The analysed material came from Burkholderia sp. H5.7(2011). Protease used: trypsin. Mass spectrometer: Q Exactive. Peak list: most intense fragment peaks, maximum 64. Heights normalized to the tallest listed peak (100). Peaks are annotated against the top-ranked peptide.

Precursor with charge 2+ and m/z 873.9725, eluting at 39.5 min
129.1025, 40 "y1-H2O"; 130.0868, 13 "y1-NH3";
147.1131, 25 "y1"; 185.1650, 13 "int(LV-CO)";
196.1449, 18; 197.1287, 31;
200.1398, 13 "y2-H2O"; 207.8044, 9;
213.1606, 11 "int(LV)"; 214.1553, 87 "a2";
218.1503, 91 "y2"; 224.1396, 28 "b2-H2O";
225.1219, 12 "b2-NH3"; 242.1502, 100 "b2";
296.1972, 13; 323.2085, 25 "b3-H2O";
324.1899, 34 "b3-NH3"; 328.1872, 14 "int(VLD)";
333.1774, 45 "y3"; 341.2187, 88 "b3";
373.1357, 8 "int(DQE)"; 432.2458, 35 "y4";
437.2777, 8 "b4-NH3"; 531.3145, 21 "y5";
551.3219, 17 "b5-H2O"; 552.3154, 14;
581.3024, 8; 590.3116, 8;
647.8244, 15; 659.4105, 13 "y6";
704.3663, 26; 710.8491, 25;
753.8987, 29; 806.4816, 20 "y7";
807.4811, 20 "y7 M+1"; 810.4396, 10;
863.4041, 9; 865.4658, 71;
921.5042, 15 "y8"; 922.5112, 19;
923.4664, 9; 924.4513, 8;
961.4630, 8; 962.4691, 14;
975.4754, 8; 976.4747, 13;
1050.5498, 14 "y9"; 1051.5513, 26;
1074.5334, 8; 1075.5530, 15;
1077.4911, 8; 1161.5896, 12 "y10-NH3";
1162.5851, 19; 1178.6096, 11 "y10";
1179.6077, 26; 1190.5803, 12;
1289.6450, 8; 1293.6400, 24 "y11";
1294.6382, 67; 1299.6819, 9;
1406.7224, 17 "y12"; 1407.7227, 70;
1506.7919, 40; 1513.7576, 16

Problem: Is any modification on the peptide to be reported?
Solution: No reportable modification.

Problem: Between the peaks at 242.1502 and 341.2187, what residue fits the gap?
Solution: Delta = 99.0685; match: valine (V) (residue mass 99.0684).

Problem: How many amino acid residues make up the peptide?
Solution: 15 amino acid residues.

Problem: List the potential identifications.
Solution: QLVLDQEDFKVVDAK
ID confidence: 99%